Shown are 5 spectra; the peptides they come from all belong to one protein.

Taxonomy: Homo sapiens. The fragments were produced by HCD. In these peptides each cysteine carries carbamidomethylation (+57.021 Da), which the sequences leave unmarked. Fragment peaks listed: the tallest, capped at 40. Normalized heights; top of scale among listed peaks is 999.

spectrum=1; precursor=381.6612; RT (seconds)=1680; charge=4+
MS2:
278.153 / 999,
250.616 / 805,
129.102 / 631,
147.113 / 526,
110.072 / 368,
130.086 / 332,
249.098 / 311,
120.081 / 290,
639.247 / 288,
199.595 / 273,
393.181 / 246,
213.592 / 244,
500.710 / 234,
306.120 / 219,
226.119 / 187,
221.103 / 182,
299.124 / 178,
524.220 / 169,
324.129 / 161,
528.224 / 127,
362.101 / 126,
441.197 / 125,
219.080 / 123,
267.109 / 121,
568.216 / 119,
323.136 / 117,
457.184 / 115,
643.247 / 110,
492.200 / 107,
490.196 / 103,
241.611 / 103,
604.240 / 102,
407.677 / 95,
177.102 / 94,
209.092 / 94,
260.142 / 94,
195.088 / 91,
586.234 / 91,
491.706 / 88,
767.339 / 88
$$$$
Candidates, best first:
1. GEHGFDNKDMDMK, probability 0.99
Explained peaks:
- imm. H, 110.07
- imm. F, 120.08
- y1-H2O, 129.10
- y1-NH3, 130.09
- y1, 147.11
- HG internal, 195.09
- EH-H2O internal, 249.10
- y2-H2O, 260.14
- EH internal, 267.11
- y2, 278.15
- b3-H2O, 306.12
- b3, 324.13
- DMD internal, 362.10
- y3, 393.18
- y7++, 441.20
- HGFD internal, 457.18
- y8-NH3++, 490.20
- b9-H2O++, 491.71
- b9-NH3++, 492.20
- b9++, 500.71
- y4, 524.22
- b5, 528.22
- y5, 639.25
- b6, 643.25
- y6, 767.34

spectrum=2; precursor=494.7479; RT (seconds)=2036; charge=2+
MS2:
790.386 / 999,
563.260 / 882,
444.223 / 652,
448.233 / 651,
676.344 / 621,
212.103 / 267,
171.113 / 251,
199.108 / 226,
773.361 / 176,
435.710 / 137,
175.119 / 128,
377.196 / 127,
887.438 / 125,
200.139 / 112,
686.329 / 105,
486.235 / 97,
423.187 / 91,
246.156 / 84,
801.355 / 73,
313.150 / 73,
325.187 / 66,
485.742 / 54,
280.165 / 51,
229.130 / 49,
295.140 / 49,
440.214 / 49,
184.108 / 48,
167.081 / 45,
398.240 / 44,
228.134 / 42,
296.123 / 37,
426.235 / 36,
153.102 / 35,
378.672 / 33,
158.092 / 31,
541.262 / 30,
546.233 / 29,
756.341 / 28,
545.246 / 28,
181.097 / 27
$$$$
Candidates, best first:
1. TPNLDAMAR, probability 0.99
Explained peaks:
- y1-NH3, 158.09
- a2, 171.11
- y1, 175.12
- b2-H2O, 181.10
- PN-CO internal, 184.11
- b2, 199.11
- NL-CO internal, 200.14
- PN internal, 212.10
- NL internal, 228.13
- y2-NH3, 229.13
- y2, 246.16
- b3-H2O, 295.14
- b3-NH3, 296.12
- b3, 313.15
- PNL internal, 325.19
- y3, 377.20
- a4, 398.24
- b4, 426.24
- y8-NH3++, 435.71
- PNLD internal, 440.21
- y8++, 444.22
- y4, 448.23
- precursor-H2O++, 485.74
- precursor-NH3++, 486.24
- b5, 541.26
- y5-H2O, 545.25
- y5-NH3, 546.23
- y5, 563.26
- y6, 676.34
- y7-NH3, 773.36
- y7, 790.39
- y8, 887.44

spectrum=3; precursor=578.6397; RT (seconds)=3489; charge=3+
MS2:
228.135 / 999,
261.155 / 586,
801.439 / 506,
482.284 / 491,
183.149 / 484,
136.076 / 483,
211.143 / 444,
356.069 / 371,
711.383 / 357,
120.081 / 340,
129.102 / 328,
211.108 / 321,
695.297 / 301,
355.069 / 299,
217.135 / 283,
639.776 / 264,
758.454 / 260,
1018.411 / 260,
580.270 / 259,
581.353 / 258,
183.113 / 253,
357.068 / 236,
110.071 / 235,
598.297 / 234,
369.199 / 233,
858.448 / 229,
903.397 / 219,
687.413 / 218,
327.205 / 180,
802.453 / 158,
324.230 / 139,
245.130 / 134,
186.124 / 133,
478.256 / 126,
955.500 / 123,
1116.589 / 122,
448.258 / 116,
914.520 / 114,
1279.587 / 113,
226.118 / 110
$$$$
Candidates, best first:
1. PLLMYSDLGYVIHGR, probability 0.99
Explained peaks:
- imm. H, 110.07
- imm. Y, 136.08
- a2, 183.15
- b2, 211.14
- b3, 324.23
- y3, 369.20
- y4, 482.28
- y5, 581.35
- y7, 801.44
- y8, 914.52
- y10, 1116.59

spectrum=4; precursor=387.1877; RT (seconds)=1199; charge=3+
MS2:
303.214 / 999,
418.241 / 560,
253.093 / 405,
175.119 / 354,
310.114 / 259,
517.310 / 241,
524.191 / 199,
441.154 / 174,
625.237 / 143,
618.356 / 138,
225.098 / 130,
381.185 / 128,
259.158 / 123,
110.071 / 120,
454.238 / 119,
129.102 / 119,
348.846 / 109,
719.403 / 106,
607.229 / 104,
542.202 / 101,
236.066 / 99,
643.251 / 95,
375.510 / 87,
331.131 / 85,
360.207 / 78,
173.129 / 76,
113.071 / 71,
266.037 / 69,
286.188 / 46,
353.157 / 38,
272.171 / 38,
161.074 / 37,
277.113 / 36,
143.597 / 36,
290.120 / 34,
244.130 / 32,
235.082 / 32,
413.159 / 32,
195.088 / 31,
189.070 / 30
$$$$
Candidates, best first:
1. DHGMTTVDKR, probability 0.99
Explained peaks:
- imm. H, 110.07
- y2-NH3++, 143.60
- GM-CO internal, 161.07
- y1, 175.12
- GM internal, 189.07
- HG internal, 195.09
- a2, 225.10
- b2-H2O, 235.08
- DK internal, 244.13
- b2, 253.09
- y4++, 259.16
- y2-NH3, 286.19
- y2, 303.21
- b3, 310.11
- y9+++, 348.85
- y6++, 360.21
- precursor-H2O+++, 381.19
- a4, 413.16
- y3, 418.24
- b4, 441.15
- y8++, 454.24
- y4, 517.31
- b5-H2O, 524.19
- b5, 542.20
- y5, 618.36
- b6-H2O, 625.24
- b6, 643.25
- y6, 719.40

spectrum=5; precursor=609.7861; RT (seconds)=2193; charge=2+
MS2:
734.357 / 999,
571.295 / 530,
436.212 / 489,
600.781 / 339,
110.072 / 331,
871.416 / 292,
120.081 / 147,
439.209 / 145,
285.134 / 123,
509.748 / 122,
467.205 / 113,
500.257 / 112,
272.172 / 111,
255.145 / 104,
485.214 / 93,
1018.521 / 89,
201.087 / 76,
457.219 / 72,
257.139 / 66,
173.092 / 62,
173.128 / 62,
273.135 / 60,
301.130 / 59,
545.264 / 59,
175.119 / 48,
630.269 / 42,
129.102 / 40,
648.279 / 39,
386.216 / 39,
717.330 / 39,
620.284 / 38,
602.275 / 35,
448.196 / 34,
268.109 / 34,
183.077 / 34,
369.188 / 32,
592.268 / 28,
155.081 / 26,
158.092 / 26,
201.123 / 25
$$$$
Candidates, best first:
1. EAFHYANNPR, probability 0.99
Explained peaks:
- imm. H, 110.07
- imm. F, 120.08
- y1-NH3, 158.09
- a2, 173.09
- y1, 175.12
- b2-H2O, 183.08
- b2, 201.09
- y2-NH3, 255.15
- FH-CO internal, 257.14
- y2, 272.17
- HY-CO internal, 273.14
- FH internal, 285.13
- HY internal, 301.13
- y3-NH3, 369.19
- y3, 386.22
- y7++, 436.21
- FHY internal, 448.20
- a4, 457.22
- b4-H2O, 467.21
- b4, 485.21
- y4, 500.26
- y8++, 509.75
- y9++, 545.26
- y5, 571.30
- precursor-H2O++, 600.78
- a5, 620.28
- b5-H2O, 630.27
- b5, 648.28
- y6-NH3, 717.33
- y6, 734.36
- y7, 871.42

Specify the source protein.
Ectonucleotide pyrophosphatase/phosphodiesterase family member 7 (ENPP7, Q6UWV6).

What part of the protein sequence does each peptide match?
TPNLDAMAR (51-59), DHGMTTVDKR (246-255), EAFHYANNPR (317-326), PLLMYSDLGYVIHGR (329-343), GEHGFDNKDMDMK (351-363).

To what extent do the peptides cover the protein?
Residues covered: 57; residues in the protein: 458; coverage: 12%.